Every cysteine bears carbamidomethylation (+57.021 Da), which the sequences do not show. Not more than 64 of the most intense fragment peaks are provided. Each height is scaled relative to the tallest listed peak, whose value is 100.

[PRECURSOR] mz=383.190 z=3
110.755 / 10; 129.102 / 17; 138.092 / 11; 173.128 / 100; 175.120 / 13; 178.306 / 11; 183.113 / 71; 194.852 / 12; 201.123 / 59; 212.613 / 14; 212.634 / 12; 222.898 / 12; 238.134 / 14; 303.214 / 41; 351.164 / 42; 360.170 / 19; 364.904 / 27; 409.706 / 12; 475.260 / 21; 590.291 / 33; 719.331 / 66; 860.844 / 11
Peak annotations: y_1 (175.120), y_2 (303.214), y_4 (475.260), y_4^2 (238.134), y_5 (590.291), y_6 (719.331), y_6^2 (360.170), y_7^2 (409.706), y_6-H2O^2 (351.164), a_2 (201.123)
Interpretation: EVTVEDGDKR (almost certain, 99%)
Mods: none
Chemical formula: C46H78N14O20
Theoretical neutral mass: 1146.5517 Da
Explained intensity: 51%
Bonds covered: 6 of 9

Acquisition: Cleaved with trypsin.